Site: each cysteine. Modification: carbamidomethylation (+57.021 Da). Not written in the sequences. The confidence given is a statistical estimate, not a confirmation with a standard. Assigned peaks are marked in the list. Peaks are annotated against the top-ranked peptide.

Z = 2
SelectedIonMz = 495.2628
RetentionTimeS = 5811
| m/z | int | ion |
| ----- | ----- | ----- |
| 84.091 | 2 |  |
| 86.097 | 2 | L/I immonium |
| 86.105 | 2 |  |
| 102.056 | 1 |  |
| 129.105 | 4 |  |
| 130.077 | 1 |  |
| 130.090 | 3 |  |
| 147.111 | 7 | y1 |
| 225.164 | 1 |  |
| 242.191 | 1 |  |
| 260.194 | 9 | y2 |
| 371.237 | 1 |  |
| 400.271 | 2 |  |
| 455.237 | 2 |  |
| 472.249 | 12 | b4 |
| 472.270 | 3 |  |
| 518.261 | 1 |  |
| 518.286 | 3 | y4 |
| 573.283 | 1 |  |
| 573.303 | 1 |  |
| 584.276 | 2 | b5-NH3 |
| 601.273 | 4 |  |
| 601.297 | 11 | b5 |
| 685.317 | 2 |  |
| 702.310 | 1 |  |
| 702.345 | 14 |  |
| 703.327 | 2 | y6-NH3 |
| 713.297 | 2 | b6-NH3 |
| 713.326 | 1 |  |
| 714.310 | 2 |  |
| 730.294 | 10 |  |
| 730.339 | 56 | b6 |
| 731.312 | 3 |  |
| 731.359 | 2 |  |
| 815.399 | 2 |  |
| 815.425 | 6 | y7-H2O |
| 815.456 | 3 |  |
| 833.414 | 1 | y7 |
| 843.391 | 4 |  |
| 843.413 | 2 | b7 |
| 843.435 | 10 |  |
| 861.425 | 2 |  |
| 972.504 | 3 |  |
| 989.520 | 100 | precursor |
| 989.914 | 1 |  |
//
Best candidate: RLSDEEIK, 0.98
Chemical formula: C41H72N12O16 | Theoretical neutral mass: 988.5189 Da | Precursor error: -8.0 ppm | Backbone bonds with an ion: 5 of 7 | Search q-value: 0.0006

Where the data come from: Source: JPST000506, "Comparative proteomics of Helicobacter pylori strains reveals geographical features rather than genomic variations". Conditions of this sample: organism: Helicobacter pylori. Digest: trypsin.